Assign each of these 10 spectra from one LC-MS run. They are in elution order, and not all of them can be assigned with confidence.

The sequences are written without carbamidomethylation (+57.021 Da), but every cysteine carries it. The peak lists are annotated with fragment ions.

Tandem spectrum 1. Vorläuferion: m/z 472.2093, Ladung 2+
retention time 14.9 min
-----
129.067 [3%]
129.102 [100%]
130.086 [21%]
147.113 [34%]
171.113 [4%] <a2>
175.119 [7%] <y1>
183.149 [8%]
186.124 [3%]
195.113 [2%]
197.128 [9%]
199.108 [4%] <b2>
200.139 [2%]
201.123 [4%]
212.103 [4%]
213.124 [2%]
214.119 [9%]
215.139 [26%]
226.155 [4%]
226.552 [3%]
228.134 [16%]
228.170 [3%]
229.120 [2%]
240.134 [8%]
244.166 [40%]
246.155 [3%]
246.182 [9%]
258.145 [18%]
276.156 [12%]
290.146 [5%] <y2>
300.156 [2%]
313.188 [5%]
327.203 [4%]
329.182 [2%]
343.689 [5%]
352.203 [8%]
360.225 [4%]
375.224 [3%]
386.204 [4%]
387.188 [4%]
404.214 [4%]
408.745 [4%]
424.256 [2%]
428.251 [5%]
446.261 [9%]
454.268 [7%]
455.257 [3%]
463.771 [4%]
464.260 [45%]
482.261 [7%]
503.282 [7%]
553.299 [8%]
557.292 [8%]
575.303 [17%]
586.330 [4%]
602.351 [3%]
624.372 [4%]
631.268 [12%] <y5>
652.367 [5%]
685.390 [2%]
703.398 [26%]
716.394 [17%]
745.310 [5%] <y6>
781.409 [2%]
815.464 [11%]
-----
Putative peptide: TPNPEDDR
Probability: 35%
Also possible: nothing close
Observed mass: 942.404 Da

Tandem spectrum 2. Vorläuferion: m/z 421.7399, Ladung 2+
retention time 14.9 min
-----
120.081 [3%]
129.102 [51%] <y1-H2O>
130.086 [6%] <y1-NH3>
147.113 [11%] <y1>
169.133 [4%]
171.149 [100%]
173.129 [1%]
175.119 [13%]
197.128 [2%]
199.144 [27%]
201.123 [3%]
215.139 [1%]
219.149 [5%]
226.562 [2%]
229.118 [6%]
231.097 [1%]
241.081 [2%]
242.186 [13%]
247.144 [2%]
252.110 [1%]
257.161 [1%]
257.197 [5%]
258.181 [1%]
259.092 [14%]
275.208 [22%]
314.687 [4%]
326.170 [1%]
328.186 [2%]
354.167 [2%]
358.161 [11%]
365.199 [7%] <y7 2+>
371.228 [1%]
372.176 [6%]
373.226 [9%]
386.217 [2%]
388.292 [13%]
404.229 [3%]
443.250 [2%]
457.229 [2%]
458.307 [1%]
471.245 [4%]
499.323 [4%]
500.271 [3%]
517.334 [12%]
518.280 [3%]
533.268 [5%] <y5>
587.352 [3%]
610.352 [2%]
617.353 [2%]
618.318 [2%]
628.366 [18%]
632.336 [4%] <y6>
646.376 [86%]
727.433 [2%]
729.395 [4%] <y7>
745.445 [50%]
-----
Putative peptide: IPVNGQSK
Probability: 75%
Also possible: nothing close
Observed mass: 841.465 Da

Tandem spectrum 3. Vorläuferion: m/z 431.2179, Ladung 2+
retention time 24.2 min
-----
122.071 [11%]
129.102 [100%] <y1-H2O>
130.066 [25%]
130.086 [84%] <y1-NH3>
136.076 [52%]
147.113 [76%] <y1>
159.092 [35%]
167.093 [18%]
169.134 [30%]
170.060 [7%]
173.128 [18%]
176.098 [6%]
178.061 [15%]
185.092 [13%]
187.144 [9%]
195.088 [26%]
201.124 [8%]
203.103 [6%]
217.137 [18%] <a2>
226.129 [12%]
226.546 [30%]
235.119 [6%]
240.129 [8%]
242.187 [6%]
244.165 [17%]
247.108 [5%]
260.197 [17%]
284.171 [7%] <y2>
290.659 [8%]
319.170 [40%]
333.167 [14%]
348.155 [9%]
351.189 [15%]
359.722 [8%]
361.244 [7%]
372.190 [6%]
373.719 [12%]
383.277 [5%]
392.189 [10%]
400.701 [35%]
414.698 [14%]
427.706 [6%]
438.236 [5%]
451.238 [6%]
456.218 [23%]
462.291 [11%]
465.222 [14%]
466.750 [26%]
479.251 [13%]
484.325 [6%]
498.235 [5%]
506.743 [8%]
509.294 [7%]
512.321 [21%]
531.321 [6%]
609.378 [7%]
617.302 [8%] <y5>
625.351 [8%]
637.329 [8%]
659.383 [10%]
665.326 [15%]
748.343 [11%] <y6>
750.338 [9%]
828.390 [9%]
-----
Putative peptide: LMEGFHK
Probability: 50%
Also possible: nothing close
Observed mass: 860.421 Da
Likely co-fragmented peptide: GHRQWYTTIK, 3+, precursor 430.56. Ions: b2 (195.088) | y2 (260.197) | b3 (351.189) | y3 (361.244) | y4 (462.291) | y5 (625.351) | b5 (665.326) | b6 (828.390)

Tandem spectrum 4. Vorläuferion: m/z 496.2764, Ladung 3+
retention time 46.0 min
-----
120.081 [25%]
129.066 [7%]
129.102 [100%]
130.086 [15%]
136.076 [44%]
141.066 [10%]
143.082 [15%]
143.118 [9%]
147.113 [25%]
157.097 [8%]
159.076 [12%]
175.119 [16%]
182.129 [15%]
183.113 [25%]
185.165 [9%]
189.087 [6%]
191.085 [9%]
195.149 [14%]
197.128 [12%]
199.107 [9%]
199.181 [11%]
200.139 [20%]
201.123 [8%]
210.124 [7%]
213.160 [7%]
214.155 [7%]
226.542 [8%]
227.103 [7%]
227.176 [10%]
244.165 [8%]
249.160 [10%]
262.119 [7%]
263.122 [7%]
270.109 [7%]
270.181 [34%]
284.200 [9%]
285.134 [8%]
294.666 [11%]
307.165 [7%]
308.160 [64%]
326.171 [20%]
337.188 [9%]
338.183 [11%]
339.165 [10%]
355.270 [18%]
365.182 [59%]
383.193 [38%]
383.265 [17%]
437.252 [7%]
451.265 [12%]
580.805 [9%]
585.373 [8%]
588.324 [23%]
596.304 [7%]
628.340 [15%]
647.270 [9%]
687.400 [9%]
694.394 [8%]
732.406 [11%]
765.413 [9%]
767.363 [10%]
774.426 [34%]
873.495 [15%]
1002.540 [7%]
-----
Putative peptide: none found
Observed mass: 1485.807 Da

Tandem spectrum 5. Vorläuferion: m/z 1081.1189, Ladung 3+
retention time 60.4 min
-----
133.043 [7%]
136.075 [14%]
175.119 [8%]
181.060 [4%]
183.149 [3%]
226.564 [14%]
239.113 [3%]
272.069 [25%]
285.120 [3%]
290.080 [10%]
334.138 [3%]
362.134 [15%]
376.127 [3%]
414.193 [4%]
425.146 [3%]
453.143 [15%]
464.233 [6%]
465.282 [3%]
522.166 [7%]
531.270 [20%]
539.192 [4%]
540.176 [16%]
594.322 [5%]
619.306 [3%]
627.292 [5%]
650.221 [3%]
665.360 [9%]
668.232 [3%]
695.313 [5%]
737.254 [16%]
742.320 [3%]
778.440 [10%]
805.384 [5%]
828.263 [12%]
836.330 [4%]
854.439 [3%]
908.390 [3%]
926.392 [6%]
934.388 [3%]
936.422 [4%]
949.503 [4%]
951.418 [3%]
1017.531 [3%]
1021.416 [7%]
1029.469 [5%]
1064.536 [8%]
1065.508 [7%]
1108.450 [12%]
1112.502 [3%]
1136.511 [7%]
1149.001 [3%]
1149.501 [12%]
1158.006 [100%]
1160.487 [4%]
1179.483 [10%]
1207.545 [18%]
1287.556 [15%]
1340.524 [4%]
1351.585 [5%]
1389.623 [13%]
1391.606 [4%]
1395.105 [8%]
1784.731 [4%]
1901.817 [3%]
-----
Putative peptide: unidentified
Observed mass: 3240.335 Da

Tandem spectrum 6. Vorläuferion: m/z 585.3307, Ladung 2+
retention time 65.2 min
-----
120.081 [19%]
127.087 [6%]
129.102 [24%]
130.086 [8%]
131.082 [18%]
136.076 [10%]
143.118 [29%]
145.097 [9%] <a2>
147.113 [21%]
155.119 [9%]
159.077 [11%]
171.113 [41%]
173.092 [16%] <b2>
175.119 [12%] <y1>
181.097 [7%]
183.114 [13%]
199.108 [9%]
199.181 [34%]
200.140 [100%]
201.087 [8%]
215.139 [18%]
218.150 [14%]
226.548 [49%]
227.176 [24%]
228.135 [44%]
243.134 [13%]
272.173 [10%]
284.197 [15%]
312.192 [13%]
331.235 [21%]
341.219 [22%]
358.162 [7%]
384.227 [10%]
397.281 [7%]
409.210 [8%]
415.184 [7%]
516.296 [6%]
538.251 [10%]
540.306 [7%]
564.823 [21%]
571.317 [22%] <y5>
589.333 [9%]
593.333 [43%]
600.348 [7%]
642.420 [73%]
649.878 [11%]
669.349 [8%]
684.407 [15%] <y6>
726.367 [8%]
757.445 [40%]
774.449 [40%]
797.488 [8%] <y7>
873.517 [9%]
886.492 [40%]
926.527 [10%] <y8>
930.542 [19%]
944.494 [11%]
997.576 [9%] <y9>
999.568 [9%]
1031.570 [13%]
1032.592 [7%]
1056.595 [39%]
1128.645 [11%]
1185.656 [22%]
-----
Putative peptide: TAAEILPELGR
Probability: 85%
Also possible: nothing close
Mods: none
Bonds covered: 6 of 10
Observed mass: 1168.647 Da
Likely co-fragmented peptide: LGLEDPTIIAK, 2+, precursor 585.34. Ions: y1 (147.113) | b2 (171.113) | y2 (218.150) | b3 (284.197) | y3 (331.235) | y6 (642.420) | b7 (726.367) | y7 (757.445) | y8 (886.492) | y9 (999.568) | y10 (1056.595)

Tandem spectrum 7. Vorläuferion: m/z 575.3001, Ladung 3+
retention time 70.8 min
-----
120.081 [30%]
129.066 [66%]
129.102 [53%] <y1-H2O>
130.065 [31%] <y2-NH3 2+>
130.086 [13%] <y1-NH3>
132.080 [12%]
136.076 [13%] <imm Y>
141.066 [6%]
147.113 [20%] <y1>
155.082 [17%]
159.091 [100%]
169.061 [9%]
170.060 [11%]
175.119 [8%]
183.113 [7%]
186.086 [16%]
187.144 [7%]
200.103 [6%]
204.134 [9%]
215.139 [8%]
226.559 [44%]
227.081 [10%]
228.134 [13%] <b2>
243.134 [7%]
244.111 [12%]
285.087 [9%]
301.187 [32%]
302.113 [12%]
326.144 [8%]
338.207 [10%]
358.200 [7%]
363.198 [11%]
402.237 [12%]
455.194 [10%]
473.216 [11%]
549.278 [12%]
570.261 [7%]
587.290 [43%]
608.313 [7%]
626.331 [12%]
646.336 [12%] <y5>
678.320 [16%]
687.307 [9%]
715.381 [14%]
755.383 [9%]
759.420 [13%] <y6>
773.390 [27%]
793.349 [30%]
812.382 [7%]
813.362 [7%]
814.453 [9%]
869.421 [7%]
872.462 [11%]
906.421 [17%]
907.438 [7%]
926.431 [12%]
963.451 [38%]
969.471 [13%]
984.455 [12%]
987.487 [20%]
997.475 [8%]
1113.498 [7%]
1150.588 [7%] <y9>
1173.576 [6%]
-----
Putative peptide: LNMSKDYLLEQLEK
Probability: 80%
Also possible: nothing close
Observed mass: 1722.878 Da

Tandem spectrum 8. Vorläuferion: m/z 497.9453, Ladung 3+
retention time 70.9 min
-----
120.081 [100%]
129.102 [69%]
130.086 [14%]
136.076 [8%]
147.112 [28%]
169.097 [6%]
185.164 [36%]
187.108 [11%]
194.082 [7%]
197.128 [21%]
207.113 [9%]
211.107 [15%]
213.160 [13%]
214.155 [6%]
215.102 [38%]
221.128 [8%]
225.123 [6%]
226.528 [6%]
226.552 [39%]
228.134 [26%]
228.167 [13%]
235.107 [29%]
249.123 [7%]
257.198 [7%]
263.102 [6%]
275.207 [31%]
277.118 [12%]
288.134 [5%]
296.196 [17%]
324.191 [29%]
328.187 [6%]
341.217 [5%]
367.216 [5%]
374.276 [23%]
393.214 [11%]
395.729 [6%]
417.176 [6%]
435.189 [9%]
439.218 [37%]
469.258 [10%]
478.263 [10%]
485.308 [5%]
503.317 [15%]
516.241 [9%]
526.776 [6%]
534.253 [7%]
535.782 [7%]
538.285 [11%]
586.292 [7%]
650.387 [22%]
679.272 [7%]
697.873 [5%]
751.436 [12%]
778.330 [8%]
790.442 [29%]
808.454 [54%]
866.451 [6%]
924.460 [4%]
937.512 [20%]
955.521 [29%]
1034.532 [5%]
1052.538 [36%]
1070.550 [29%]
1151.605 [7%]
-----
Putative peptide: no confident match
Observed mass: 1490.814 Da

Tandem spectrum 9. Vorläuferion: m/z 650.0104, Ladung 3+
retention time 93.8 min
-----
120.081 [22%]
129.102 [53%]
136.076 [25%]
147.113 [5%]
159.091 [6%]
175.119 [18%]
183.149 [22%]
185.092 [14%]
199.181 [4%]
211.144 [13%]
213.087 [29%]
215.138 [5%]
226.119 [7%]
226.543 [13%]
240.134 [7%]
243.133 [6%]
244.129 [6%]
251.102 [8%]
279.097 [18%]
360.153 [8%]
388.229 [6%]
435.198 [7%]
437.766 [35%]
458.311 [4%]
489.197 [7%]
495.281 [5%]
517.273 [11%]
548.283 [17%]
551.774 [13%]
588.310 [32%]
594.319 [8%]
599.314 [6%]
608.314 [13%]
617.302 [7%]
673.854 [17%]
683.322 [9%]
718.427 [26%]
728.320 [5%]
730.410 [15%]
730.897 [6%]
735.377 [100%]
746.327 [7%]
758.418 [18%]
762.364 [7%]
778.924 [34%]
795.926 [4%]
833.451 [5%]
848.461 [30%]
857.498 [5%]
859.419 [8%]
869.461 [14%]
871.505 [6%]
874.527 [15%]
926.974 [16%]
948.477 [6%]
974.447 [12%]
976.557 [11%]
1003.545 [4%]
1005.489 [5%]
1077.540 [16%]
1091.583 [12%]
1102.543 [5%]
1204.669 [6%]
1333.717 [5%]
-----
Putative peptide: unassigned
Observed mass: 1947.009 Da

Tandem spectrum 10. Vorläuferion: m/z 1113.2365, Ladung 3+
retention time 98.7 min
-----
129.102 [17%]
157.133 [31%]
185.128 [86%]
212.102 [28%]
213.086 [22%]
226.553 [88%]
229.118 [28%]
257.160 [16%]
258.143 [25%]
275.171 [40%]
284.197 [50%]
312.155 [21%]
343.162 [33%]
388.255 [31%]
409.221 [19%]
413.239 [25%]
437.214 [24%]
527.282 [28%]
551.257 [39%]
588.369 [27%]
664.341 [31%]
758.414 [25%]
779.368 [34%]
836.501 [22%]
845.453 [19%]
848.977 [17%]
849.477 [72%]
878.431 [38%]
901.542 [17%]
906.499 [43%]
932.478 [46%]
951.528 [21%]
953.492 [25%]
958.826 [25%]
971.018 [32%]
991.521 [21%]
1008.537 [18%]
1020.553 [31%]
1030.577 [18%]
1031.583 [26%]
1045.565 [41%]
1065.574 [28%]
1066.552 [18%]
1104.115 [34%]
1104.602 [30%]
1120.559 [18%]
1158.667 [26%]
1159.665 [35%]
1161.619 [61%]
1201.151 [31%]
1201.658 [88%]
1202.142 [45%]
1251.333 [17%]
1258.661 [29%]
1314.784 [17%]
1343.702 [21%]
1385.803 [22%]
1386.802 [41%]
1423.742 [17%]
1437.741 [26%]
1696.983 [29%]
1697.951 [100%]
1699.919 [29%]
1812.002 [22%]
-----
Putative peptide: no reliable match
Observed mass: 3336.688 Da

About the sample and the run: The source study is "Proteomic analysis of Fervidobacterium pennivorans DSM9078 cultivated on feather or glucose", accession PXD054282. The material is from Fervidobacterium pennivorans DSM 9078. Digest: trypsin. The data come from Orbitrap Exploris 480.